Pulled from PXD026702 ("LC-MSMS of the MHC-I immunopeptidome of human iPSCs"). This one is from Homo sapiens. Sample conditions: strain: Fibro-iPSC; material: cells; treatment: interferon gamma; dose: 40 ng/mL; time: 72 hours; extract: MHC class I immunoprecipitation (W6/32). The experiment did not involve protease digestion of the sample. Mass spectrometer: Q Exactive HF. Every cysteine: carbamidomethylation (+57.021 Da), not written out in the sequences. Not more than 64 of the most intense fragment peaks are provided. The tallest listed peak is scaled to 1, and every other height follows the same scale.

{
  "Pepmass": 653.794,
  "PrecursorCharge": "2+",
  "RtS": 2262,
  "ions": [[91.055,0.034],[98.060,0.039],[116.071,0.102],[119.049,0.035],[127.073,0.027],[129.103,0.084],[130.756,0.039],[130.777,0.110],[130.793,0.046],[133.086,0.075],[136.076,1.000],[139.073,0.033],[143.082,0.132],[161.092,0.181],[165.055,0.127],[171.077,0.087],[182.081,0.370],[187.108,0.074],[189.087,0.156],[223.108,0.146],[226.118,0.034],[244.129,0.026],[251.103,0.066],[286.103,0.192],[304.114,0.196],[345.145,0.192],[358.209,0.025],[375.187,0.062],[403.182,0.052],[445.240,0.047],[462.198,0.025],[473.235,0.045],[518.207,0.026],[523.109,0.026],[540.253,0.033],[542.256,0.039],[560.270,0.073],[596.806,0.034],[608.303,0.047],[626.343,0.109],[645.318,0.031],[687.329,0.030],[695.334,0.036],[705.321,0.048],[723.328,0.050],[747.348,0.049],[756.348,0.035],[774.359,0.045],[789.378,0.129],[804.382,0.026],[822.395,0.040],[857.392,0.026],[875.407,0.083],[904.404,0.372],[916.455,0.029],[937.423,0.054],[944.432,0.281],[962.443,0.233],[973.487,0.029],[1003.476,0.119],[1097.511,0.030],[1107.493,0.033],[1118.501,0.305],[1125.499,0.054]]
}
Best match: STDVDKTGASYY, very strong
Molecular formula: C56H83N13O23 | Calculated mass: 1305.5725 Da | Share of listed intensity explained: 70% | Bond coverage: 9 of 11 | Organism: Homo sapiens | Measured neutral mass: 1305.573 Da
Explained peaks: imm(Y) = 136.076, y8 = 904.404, y1 = 182.081, y10 = 1118.501, b10-H2O = 944.432, b10 = 962.443, b3 = 304.114, y2 = 345.145, b3-H2O = 286.103, a2 = 161.092, b2 = 189.087, SY-CO internal = 223.108, y7 = 789.378, y9 = 1003.476, b2-H2O = 171.077, b9 = 875.407, SY internal = 251.103, a4 = 375.187, b11 = 1125.499, b4 = 403.182, b7 = 747.348, b11-H2O = 1107.493, a11 = 1097.511, b5 = 518.207, b8 = 804.382, b9-H2O = 857.392, DK internal = 244.129, KTGA internal = 358.209